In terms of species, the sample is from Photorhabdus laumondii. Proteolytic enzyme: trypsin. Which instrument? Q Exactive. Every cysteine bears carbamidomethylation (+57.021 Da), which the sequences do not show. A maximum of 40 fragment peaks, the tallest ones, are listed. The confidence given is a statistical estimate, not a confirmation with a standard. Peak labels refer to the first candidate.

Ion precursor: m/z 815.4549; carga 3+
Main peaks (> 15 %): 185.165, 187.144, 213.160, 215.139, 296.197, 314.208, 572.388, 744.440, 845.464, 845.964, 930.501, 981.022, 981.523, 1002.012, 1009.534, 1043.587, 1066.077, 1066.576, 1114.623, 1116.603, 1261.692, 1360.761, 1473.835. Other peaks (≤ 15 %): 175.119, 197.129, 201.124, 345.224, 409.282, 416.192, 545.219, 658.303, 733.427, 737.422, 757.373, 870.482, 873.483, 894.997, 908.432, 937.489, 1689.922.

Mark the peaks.
- y1+ +R, 175.12
- y3+ +VA, 345.22
- y5+ +KV, 572.39
- y7+ +GD, 744.44
- y8+ +E, 873.48
- y9+ +G, 930.50
- y10+ +L, 1043.59
- y11+ +A, 1114.62
- y12+ +F, 1261.69
- y13+ +V, 1360.76
- y14+ +I, 1473.84
- y14++, 737.42
- y16+ +SE, 1689.92
- y16++, 845.46
- y17++ +V, 895.00
- y19++ +GD, 981.02
- y20++ +G, 1009.53
- y21++ +I, 1066.08
- y22++ +T, 1116.60
- b2+ +IV, 213.16
- b3+ +T, 314.21
- b3-H2O+, 296.20
- b4-H2O+, 409.28
- b11-H2O+, 1066.58
- a2+, 185.17
- TI-CO internal, 187.14
- TI-H2O internal, 197.13
- VT internal, 201.12
- TI internal, 215.14
- y16++ isotope, 845.96
- y19++ isotope, 981.52

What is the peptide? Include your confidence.
1) IVTIGGDVSEIVFALGEGDKVVAR (99%)

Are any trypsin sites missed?
missed=1; after K20.

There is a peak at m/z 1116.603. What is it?
The ion at m/z 1116.603 is y22++, corresponding to the last 22 residues (TIGGDVSEIVFALGEGDKVVAR), charge 2+.

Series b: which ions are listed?
b2 and b3.